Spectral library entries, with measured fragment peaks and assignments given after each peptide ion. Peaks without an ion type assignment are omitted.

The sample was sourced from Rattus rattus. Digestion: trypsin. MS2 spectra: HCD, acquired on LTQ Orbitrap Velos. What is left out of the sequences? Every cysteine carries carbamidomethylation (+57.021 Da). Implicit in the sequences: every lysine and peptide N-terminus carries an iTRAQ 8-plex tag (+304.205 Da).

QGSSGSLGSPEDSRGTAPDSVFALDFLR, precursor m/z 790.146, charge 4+
145.060 | 6 <int(GS)>
175.119 | 21 <y1>
191.118 | 12 <int(FA-CO)>
213.088 | 6 <int(PD)>
219.113 | 15 <int(FA)>
282.108 | 8 <int(PDS-H2O)>
300.119 | 9 <int(PDS)>
305.211 | 10 <intact tag>
433.267 | 31 <b1>
435.272 | 40 <y3>
550.298 | 44 <y4>
577.322 | 11 <b3>
640.347 | 6 <y11++>
640.844 | 7 <y11++ M+1>
663.383 | 61 <y5>
721.375 | 15 <b5>
734.420 | 54 <y6>
808.406 | 42 <b6>
876.441 | 10 <y16++>
881.489 | 100 <y7>
904.454 | 7 <b16++>
921.493 | 10 <b7>
930.944 | 6 <b17-H2O++>
931.467 | 11 <b17-NH3++>
933.986 | 6 <y17++>
939.952 | 26 <b17++>
940.458 | 41 <b17++ M+1>
978.510 | 16 <b8>
980.542 | 6 <y8>
998.478 | 6 <y18++>
1038.518 | 8 <y19-NH3++>
1045.999 | 10 <b19++>
1046.499 | 17 <b19++ M+1>
1047.014 | 44 <y19++>
1047.518 | 100 <b9-H2O>
1065.549 | 16 <b9>
1067.602 | 7 <y9>
1080.502 | 26 <b20-H2O++>
1081.008 | 50 <b20-NH3++>
1089.511 | 20 <b20++>
1090.009 | 39 <b20++ M+1>
1110.041 | 6 <y21-H2O++>
1110.548 | 14 <y21-NH3++>
1119.044 | 15 <y21++>
1130.518 | 7 <b21-NH3++>
1139.042 | 12 <b21++>
1139.548 | 24 <b21++ M+1>
Certainty: firm, 99%

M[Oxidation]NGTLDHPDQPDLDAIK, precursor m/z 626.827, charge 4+
157.133 | 4 <int(AI-CO)>
159.076 | 1 <int(GT)>
185.128 | 2 <int(AI)>
187.071 | 1 <int(DA)>
213.087 | 7 <int(PD)>
229.118 | 4 <int(LD)>
282.703 | 11 <y2++>
300.156 | 2 <int(LDA)>
305.210 | 3 <intact tag>
318.222 | 1 <y3++>
326.171 | 2 <int(PDL)>
341.145 | 2 <int(PDQ)>
441.198 | 11 <int(PDLD)>
451.315 | 100 <y1>
452.242 | 2 <b1>
512.235 | 2 <int(PDLDA)>
545.265 | 2 <b7++>
553.226 | 1 <int(PDQPD)>
564.398 | 27 <y2>
635.436 | 9 <y3>
651.307 | 5 <b9++>
706.828 | 4 <b10-NH3++>
715.336 | 45 <b10++>
750.463 | 8 <y4>
812.372 | 3 <b12-H2O++>
812.868 | 5 <b12-NH3++>
821.376 | 45 <b12++>
863.544 | 1 <y5>
868.922 | 1 <b13-H2O++>
877.918 | 8 <b13++>
926.429 | 4 <b14-H2O++>
935.432 | 38 <b14++>
952.469 | 3 <b6>
961.945 | 4 <b15-H2O++>
970.951 | 41 <b15++>
1089.528 | 6 <b7>
Certainty: firm, 99%